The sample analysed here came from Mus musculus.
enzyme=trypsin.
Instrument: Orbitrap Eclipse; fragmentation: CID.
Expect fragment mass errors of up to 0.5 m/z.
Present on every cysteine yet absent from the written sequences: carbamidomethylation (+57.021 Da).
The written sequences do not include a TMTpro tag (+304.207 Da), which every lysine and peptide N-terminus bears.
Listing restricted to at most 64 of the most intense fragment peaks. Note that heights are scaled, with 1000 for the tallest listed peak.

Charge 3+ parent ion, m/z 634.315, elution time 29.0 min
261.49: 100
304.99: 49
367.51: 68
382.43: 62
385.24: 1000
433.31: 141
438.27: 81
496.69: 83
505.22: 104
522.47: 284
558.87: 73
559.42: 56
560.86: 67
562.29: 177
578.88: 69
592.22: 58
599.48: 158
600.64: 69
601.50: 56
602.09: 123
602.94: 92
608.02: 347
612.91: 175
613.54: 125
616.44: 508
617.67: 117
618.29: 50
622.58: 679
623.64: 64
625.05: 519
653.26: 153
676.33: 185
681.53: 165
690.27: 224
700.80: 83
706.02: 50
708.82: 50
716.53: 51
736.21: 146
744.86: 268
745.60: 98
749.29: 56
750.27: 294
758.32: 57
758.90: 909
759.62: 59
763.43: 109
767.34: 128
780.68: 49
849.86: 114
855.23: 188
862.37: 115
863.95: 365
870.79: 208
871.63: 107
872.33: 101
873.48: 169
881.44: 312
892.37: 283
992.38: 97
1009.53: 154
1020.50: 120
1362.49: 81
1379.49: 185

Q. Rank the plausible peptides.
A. QENSEQNNMHPIR [0.99]

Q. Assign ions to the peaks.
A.
  385.24 y3
  653.26 y5
  767.34 y6
  881.44 y7
  1009.53 y8
  613.54 y10++
  433.31 b1
  562.29 b2
  676.33 b3
  763.43 b4
  892.37 b5
  1020.50 b6
  625.05 b8++
  1379.49 b9
  690.27 b9++
  758.90 b10++
  863.95 b12++
  560.86 y9-H2O++
  558.87 b7-H2O++
  505.22 y8++ or y4-NH3

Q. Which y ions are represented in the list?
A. y3, y5, y6, y7, y8 and y10.

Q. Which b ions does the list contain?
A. b1, b2, b3, b4, b5, b6, b8, b9, b10 and b12.

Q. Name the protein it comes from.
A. PH-interacting protein (Phip, Q8VDD9), residues 1671 to 1683.